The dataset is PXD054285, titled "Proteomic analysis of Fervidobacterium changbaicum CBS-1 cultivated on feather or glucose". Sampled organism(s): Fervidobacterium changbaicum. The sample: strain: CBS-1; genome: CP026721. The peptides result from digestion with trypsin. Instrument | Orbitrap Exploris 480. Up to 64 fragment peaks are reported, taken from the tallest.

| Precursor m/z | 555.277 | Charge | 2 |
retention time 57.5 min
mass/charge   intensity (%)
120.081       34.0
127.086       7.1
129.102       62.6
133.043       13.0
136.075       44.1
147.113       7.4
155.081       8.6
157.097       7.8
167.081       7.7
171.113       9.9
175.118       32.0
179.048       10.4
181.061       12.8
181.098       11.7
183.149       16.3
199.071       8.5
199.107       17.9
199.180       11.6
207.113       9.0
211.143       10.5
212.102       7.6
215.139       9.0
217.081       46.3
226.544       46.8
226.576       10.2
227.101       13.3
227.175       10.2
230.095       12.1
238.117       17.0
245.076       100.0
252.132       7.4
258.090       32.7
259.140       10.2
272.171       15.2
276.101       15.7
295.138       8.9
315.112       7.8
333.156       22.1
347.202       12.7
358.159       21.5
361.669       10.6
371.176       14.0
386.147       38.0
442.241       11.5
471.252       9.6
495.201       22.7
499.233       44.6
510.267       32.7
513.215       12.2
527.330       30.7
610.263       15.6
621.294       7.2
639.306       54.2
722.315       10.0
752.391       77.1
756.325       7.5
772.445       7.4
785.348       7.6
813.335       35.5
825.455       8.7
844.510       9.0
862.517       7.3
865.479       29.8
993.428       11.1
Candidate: DEILEYATR
Probability correct: 99%
PTMs: none | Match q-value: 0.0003 | From protein: AAA family ATPase (CBS1_05155, A0ABX5QRX4) | Position in protein: 160-168 | Taxon: Fervidobacterium changbaicum | Measured neutral mass: 1108.539 Da | Residues whose order the peaks leave open: D1-E2, A7-T8
Peaks accounted for: imm(Y) at 136.08 | y1 at 175.12 | a2 at 217.08 | b2 at 245.08 | y2-NH3 at 259.14 | y3 at 347.20 | b3 at 358.16 | y4 at 510.27 | y5-H2O at 621.29 | y5 at 639.31 | y6 at 752.39 | y7 at 865.48